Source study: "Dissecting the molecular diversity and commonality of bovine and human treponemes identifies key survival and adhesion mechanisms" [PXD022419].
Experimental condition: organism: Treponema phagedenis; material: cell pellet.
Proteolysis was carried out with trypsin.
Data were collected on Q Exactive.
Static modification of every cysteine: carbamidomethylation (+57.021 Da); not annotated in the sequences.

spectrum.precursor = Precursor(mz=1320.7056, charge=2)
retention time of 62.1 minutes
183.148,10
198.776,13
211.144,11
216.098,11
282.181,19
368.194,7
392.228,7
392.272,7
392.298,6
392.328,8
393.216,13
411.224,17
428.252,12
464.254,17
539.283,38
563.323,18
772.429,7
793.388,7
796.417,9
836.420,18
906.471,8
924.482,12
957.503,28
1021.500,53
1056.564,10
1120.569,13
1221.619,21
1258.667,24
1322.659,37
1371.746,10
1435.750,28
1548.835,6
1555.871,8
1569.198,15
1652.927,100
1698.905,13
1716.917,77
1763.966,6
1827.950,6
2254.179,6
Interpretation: GLSQPIAEQPALLTTVGQSADVAM[Oxidation]VK (very likely)
Molecular formula: C114H194N30O39S | Theoretical neutral mass: 2639.3840 Da | Share of listed intensity explained: 87% | Protein: DUF6305 domain-containing protein (FUT82_07265, A0A0B7GP74) | Location: 45-70 | Precursor neutral mass: 2639.397 Da | Order not shown by the fragments: G1-E8, P10-A11, G17-Q18, S19-D21, M24-K26
Labelled peaks:
  183.148 int(PI-CO)
  211.144 int(PI)
  216.098 int(SQ)
  282.181 int(PIA)
  368.194 b4-H2O
  393.216 y3
  411.224 int(PIAE)
  464.254 y4
  539.283 int(PIAEQ)
  563.323 y5
  796.417 b8
  836.420 y8
  906.471 b9-H2O
  924.482 b9
  957.503 y10-CH4SO
  1021.500 y10
  1056.564 y11-CH4SO
  1120.569 y11
  1221.619 y12
  1258.667 y13-CH4SO
  1322.659 y13
  1371.746 y14-CH4SO
  1435.750 y14
  1548.835 y15
  1555.871 y16-CH4SO
  1652.927 y17-CH4SO
  1698.905 y17-H2O
  1716.917 y17
  1827.950 y18-NH3